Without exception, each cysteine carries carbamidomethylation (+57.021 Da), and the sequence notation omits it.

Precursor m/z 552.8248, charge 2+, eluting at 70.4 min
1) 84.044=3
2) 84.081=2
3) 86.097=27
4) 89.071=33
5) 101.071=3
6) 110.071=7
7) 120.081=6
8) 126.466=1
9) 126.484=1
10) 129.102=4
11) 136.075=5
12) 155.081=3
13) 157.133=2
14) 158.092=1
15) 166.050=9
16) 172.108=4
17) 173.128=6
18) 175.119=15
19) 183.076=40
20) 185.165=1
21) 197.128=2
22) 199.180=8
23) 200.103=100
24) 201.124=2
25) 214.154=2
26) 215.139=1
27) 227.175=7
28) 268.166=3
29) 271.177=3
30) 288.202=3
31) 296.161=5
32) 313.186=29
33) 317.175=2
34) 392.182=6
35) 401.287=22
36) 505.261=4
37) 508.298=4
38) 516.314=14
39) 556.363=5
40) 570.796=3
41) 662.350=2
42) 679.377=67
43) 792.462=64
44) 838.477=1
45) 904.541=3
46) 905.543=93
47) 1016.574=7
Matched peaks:
* 175.12 = y1 +R
* 288.20 = y2 +L
* 401.29 = y3 +L
* 516.31 = y4 +D
* 679.38 = y5 +Y
* 792.46 = y6 +L
* 905.54 = y7 +L
* 200.10 = b2 +AQ
* 313.19 = b3 +L
* 158.09 = y1-NH3
* 271.18 = y2-NH3
* 662.35 = y5-NH3
* 1016.57 = y8-NH3
* 508.30 = y8-H2O++
* 183.08 = b2-NH3
* 296.16 = b3-NH3
* 172.11 = a2
* 199.18 = int(LL-CO)
* 227.18 = int(LL)
* 392.18 = int(LYD)
* 84.04 = imm. Q-NH3
* 86.10 = imm. L/I
* 101.07 = imm. Q
* 136.08 = imm. Y
Assignment: AQLLYDLLR, firm
Chemical formula: C51H85N13O14; Calculated monoisotopic mass: 1103.6339 Da; Bond coverage: 7 of 8; Protein: NADP-dependent oxidoreductase domain-containing protein (SMACR_04649, A0A8S8ZGR5); Protein's organism: Sordaria macrospora; Residues whose order the peaks leave open: A1-Q2

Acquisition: Species of origin: Sordaria macrospora. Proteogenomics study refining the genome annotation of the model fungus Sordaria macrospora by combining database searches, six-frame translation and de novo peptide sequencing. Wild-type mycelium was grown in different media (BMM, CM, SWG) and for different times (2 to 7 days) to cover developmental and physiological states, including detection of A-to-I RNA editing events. Recorded for this sample: strain: R19027 (wild type); genotype: wild type; genome: PRJNA391581; material: mycelium; time: 7 days; medium: BMM liquid medium; method: trypsin digestion, pH 8. The enzyme used for digestion was trypsin.